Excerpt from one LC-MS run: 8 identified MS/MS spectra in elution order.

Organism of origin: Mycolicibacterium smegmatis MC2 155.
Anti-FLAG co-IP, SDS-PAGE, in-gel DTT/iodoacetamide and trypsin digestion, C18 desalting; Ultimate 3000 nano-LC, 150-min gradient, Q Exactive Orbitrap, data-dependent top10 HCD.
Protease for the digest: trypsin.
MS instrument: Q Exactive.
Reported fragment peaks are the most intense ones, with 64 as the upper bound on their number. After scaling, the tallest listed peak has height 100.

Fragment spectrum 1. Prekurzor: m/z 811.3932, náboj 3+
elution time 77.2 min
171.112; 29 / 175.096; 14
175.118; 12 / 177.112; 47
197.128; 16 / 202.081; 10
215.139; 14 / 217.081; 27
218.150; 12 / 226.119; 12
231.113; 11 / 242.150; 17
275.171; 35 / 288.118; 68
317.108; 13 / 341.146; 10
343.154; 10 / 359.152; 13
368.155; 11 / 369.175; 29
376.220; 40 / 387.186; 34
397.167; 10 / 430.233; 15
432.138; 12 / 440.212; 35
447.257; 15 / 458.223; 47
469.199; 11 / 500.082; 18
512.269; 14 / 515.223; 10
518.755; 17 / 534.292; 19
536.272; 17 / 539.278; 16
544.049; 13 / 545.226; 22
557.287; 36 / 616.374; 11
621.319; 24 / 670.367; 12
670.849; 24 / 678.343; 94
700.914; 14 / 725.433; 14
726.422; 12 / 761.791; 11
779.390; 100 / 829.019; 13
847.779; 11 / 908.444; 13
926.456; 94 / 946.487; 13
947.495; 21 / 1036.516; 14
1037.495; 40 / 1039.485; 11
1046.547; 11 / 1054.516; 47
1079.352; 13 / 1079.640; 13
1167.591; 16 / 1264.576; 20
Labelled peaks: 218.150 -> y(2) +AK, 275.171 -> y(3) +G, 376.220 -> y(4) +T, 447.257 -> y(5) +A, 534.292 -> y(6) +S, 621.319 -> y(7) +S, 678.343 -> y(8) +G, 779.390 -> y(9) +T, 926.456 -> y(10) +F, 1054.516 -> y(11) +Q, 1167.591 -> y(12) +I, 171.112 -> b(2) +AV, 387.186 -> b(4) +SE, 458.223 -> b(5) +A, 557.287 -> b(6) +V, 670.367 -> b(7) +I, 1264.576 -> b(12), 430.233 -> y(5)-NH3, 908.444 -> y(10)-H2O, 1036.516 -> y(11)-H2O, 1037.495 -> y(11)-NH3, 518.755 -> y(11)-H2O++, 369.175 -> b(4)-H2O, 440.212 -> b(5)-H2O, 539.278 -> b(6)-H2O, 202.081 -> int(NS), 217.081 -> int(SE), 242.150 -> int(IQ), 288.118 -> int(SEA), 317.108 -> int(DNS), 432.138 -> int(DNSD)
Likeliest peptide: AVSEAVIDNSDYIQFTGSSATGAK as its M+1 isotope
How sure: 99%
Modifications: none | Monoisotopic mass: 2430.1551 Da | Organism: Mycolicibacterium smegmatis

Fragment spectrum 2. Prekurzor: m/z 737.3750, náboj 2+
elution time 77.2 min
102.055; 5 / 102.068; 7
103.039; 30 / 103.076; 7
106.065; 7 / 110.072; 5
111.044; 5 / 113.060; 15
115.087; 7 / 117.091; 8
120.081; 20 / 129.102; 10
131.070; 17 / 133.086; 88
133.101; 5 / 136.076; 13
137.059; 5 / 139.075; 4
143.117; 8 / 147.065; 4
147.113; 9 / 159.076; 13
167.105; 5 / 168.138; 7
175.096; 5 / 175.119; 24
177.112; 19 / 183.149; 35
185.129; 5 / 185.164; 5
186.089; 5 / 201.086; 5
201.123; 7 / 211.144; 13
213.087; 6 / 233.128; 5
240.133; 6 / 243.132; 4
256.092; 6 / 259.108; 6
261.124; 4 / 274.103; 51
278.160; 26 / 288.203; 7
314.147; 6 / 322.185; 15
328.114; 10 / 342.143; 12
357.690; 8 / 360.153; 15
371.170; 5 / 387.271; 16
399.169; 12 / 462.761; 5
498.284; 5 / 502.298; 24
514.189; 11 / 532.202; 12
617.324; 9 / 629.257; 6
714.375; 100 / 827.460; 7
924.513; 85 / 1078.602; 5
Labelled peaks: 175.119 -> y(1) +R, 288.203 -> y(2) +L, 387.271 -> y(3) +V, 502.298 -> y(4) +D, 617.324 -> y(5) +D, 714.375 -> y(6) +P, 357.690 -> y(6)++, 827.460 -> y(7) +L, 924.513 -> y(8) +P, 462.761 -> y(8)++, 259.108 -> b(2)-NH3, 360.153 -> b(3)-NH3, 532.202 -> b(5)-NH3, 629.257 -> b(6)-NH3, 256.092 -> int(TGD-H2O), 274.103 -> int(TGD), 328.114 -> int(PDD), 120.081 -> imm F
Likeliest peptide: QFTGDPLPDDVLR as its M+1 isotope
How sure: 99%
Modifications: none | Monoisotopic mass: 1471.7307 Da | Organism: Mycolicibacterium smegmatis

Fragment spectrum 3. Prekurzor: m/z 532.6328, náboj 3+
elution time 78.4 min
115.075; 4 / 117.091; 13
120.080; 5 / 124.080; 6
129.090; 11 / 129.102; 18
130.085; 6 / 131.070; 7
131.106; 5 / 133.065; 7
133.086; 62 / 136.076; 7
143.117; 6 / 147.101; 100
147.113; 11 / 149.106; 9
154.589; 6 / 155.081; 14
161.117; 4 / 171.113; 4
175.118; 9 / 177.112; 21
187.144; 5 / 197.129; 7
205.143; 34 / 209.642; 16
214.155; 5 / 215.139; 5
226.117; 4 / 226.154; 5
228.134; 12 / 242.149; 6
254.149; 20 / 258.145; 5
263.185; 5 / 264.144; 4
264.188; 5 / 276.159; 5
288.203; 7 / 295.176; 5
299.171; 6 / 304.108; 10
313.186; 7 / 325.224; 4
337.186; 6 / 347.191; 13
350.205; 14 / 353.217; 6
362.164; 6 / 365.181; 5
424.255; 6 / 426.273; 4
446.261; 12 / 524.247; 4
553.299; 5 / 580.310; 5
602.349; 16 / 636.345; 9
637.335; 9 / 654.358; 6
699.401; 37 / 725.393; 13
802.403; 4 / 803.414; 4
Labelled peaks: 147.113 -> y(1) +K, 276.159 -> y(2) +E, 347.191 -> y(3) +A, 446.261 -> y(4) +V, 602.349 -> y(6) +GV, 699.401 -> y(7) +P, 350.205 -> y(7)++, 242.149 -> b(2) +QI, 313.186 -> b(3) +A, 426.273 -> b(4) +L, 654.358 -> b(7) +NGG, 129.102 -> y(1)-H2O, 130.085 -> y(1)-NH3, 258.145 -> y(2)-H2O, 725.393 -> y(15)-NH3++, 295.176 -> b(3)-H2O, 580.310 -> b(6)-NH3, 636.345 -> b(7)-H2O, 637.335 -> b(7)-NH3, 214.155 -> a(2), 228.134 -> int(GGL), 254.149 -> int(PGV), 299.171 -> int(ALN), 353.217 -> int(PGVV), 424.255 -> int(PGVVA), 553.299 -> int(PGVVAE)
Likeliest peptide: QIALNGGLEPGVVAEK as its M+1 isotope
How sure: 99%
Modifications: none | Monoisotopic mass: 1593.8726 Da | Organism: Mycolicibacterium smegmatis

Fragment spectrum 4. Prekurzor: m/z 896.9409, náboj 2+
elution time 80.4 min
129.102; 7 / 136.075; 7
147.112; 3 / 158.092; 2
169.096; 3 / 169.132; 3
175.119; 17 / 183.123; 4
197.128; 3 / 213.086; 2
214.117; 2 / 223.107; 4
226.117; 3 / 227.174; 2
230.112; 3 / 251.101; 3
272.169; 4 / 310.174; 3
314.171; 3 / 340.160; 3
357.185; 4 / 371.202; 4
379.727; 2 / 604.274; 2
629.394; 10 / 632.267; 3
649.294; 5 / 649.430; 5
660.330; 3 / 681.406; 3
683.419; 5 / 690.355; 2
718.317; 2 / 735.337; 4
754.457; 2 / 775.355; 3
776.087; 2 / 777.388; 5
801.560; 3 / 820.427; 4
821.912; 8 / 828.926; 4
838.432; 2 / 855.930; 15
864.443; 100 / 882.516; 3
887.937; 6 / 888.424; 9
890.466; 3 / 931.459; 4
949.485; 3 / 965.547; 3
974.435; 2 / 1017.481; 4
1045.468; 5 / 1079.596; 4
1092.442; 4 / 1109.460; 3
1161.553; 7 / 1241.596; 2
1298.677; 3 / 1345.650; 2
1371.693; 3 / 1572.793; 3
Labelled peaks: 175.119 -> y(1) +R, 683.419 -> y(7), 754.457 -> y(8) +A, 882.516 -> y(9) +Q, 357.185 -> b(3) +RAE, 649.294 -> b(5) +YE, 1109.460 -> b(9), 158.092 -> y(1)-NH3, 371.202 -> y(4)-NH3, 965.547 -> y(10)-CH4SO, 1079.596 -> y(11)-CH4SO, 1371.693 -> y(13)-CH4SO, 340.160 -> b(3)-NH3, 632.267 -> b(5)-NH3, 974.435 -> b(8)-CH4SO, 1045.468 -> b(9)-CH4SO, 1092.442 -> b(9)-NH3, 1241.596 -> b(11)-CH4SO, 864.443 -> parent-CH4SO++, 887.937 -> parent-NH3++, 136.075 -> imm Y
Likeliest peptide: RAEYENM(+15.99)QAPVVGGVR as its M+1 isotope
How sure: 85%
Modifications: oxidation on M7 | Monoisotopic mass: 1790.8734 Da | Organism: Mycolicibacterium smegmatis

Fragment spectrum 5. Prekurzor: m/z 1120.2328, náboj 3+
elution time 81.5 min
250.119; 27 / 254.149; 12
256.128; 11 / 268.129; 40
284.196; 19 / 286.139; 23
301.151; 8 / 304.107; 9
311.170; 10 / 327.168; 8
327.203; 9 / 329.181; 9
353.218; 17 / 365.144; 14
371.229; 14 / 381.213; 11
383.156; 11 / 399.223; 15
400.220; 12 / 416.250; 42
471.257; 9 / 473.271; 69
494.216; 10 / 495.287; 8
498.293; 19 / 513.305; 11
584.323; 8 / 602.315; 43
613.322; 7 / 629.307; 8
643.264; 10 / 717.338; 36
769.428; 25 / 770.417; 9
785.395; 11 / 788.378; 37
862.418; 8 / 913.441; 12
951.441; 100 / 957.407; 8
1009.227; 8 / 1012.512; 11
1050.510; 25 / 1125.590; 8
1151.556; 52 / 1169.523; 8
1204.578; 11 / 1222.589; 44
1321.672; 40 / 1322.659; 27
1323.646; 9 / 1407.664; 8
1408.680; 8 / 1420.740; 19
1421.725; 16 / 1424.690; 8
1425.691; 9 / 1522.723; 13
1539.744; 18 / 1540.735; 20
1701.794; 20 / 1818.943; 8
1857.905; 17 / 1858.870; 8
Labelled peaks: 416.250 -> y(4), 473.271 -> y(5) +G, 602.315 -> y(6) +E, 717.338 -> y(7) +D, 788.378 -> y(8) +A, 951.441 -> y(9) +Y, 1050.510 -> y(10) +V, 1151.556 -> y(11) +T, 1222.589 -> y(12) +A, 1321.672 -> y(13) +V, 1420.740 -> y(14) +V, 1818.943 -> y(18), 284.196 -> b(3) +VIA, 371.229 -> b(4) +S, 513.305 -> b(6) +AA, 769.428 -> b(9) +ANA, 1424.690 -> b(15), 1539.744 -> b(16) +D, 399.223 -> y(4)-NH3, 1204.578 -> y(12)-H2O, 353.218 -> b(4)-H2O, 495.287 -> b(6)-H2O, 1407.664 -> b(15)-NH3, 1522.723 -> b(16)-NH3, 256.128 -> int(GPT), 286.139 -> int(GLD), 301.151 -> int(ASAA), 327.168 -> int(GPTA), 498.293 -> int(PSTLV), 1408.680 -> b(15)-NH3 iso1, 1425.691 -> b(15) iso1, 1540.735 -> b(16) iso1
Likeliest peptide: VIASAAANAQNNEGLDPSTLVVATVYADEGPTAK as its M+1 isotope
How sure: 85%
Other candidates: VIASAAANAQN(+0.98)NEGLDPSTLVVATVYADEGPTAK (confidence 5%)
Modifications: none | Monoisotopic mass: 3356.6736 Da | Organism: Mycolicibacterium smegmatis

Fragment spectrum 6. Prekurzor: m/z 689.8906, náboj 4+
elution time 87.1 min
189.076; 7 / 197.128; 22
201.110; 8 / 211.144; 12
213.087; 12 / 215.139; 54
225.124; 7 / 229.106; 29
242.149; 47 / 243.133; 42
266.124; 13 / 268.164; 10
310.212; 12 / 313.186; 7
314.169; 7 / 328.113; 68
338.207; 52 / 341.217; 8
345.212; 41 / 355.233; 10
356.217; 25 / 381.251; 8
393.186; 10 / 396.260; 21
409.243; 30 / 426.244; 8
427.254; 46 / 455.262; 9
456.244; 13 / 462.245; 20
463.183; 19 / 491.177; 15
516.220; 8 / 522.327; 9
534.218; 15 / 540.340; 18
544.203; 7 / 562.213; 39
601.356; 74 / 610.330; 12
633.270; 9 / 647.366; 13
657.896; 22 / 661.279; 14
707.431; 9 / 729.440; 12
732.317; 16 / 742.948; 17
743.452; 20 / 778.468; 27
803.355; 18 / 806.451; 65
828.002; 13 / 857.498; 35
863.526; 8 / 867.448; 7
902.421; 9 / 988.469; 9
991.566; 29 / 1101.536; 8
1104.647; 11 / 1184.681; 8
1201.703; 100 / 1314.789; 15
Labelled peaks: 345.212 -> y(3) +PTK, 610.330 -> y(5) +HQ, 806.451 -> y(7) +PV, 991.566 -> y(9) +GK, 1104.647 -> y(10) +L, 1201.703 -> y(11) +P, 601.356 -> y(11)++, 1314.789 -> y(12) +L, 657.896 -> y(12)++, 707.431 -> y(13)++ +V, 742.948 -> y(14)++ +A, 778.468 -> y(15)++ +A, 828.002 -> y(16)++ +V, 863.526 -> y(17)++ +A, 243.133 -> b(2) +EL, 356.217 -> b(3) +L, 427.254 -> b(4) +A, 540.340 -> b(5) +I, 867.448 -> b(8) +PDD, 1101.536 -> b(10) +YA, 455.262 -> y(4)-H2O, 456.244 -> y(4)-NH3, 1184.681 -> y(11)-NH3, 225.124 -> b(2)-H2O, 338.207 -> b(3)-H2O, 409.243 -> b(4)-H2O, 522.327 -> b(5)-H2O, 215.139 -> a(2), 197.128 -> int(PV), 211.144 -> int(IP), 213.087 -> int(PD), 242.149 -> int(AVA), 266.124 -> int(HQ), 268.164 -> int(PLG), 310.212 -> int(VLP), 313.186 -> int(AVAA), 328.113 -> int(PDD), 341.217 -> int(VAAV), 355.233 -> int(AAVL), 381.251 -> int(AVLP), 396.260 -> int(PLGK), 462.245 -> int(PVHQ), 491.177 -> int(PDDY), 562.213 -> int(PDDYA), 661.279 -> int(PDDYAV), 743.452 -> y(14)++ iso1
Likeliest peptide: ELLAIPDDYAVAAVLPLGKPVHQPTK as its M+1 isotope
How sure: 99%
Modifications: none | Monoisotopic mass: 2754.5320 Da | Organism: Mycolicibacterium smegmatis

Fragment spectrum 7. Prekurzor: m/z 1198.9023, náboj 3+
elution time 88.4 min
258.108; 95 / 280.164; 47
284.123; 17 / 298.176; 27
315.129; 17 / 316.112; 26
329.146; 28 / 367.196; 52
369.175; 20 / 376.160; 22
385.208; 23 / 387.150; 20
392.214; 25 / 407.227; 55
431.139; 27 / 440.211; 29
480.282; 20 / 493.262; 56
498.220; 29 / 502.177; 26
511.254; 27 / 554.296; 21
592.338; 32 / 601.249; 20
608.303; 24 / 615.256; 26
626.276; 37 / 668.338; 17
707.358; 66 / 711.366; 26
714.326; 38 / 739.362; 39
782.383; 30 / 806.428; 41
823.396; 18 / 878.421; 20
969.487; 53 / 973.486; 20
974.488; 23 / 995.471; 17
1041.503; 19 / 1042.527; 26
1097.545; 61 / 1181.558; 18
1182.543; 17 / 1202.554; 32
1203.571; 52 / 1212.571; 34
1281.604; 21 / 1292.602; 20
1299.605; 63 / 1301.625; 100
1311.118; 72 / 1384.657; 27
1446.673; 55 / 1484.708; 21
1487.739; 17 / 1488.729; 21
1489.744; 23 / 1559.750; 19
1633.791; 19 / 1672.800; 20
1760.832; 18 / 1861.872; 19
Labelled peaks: 392.214 -> y(4), 493.262 -> y(5) +T, 707.358 -> y(7) +DV, 806.428 -> y(8) +V, 969.487 -> y(9) +Y, 1097.545 -> y(11) +GA, 1212.571 -> y(12) +D, 1299.605 -> y(13) +S, 1446.673 -> y(14) +F, 1559.750 -> y(15) +I, 615.256 -> b(6), 714.326 -> b(7) +V, 1281.604 -> y(13)-H2O, 315.129 -> int(GQE), 316.112 -> int(DEA), 387.150 -> int(DEAA), 431.139 -> int(DDEA)
Likeliest peptide: LDDEAAVAEYEVGQELTAEIFSDGAYVDVTGTSK as its M+2 isotope
How sure: 90%
Modifications: none | Monoisotopic mass: 3591.6628 Da | Organism: Mycolicibacterium smegmatis

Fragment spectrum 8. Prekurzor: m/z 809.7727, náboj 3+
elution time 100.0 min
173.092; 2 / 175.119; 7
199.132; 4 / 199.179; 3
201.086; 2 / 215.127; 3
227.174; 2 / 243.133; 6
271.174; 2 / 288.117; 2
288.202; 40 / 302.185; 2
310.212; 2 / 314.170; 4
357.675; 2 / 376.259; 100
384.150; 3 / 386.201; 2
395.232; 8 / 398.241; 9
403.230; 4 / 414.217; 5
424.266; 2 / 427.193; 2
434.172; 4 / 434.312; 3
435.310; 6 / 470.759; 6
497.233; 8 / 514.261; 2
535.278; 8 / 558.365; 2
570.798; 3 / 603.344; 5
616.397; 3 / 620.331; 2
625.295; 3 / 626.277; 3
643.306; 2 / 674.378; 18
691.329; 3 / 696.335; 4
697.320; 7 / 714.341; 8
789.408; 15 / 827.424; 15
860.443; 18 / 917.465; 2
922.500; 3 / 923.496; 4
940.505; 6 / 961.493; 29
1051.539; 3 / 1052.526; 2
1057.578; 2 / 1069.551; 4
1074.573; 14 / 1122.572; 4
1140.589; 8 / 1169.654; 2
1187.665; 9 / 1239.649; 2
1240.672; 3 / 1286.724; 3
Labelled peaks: 175.119 -> y(1) +R, 288.202 -> y(2) +L, 403.230 -> y(3) +D, 603.344 -> y(5) +SL, 674.378 -> y(6) +A, 789.408 -> y(7) +D, 860.443 -> y(8) +A, 961.493 -> y(9) +T, 1074.573 -> y(10) +L, 1187.665 -> y(11) +I, 1286.724 -> y(12) +V, 514.261 -> b(5), 643.306 -> b(6) +E, 714.341 -> b(7) +A, 827.424 -> b(8) +L, 940.505 -> b(9) +L, 1069.551 -> b(10) +E, 1140.589 -> b(11) +A, 1239.649 -> b(12) +V, 271.174 -> y(2)-NH3, 386.201 -> y(3)-NH3, 1169.654 -> y(11)-H2O, 384.150 -> b(4)-NH3, 497.233 -> b(5)-NH3, 625.295 -> b(6)-H2O, 626.277 -> b(6)-NH3, 696.335 -> b(7)-H2O, 697.320 -> b(7)-NH3, 922.500 -> b(9)-H2O, 1051.539 -> b(10)-H2O, 1052.526 -> b(10)-NH3, 1122.572 -> b(11)-H2O, 173.092 -> int(TA), 199.179 -> int(LL-CO), 201.086 -> int(EA), 227.174 -> int(LL), 243.133 -> int(IE), 288.117 -> int(TAD), 314.170 -> int(IEA), 923.496 -> b(9)-H2O iso1
Likeliest peptide: QGTNIEALLEAVILTADASLDLR as its M+1 isotope
How sure: 90%
Modifications: none | Monoisotopic mass: 2425.3064 Da | Organism: Mycolicibacterium smegmatis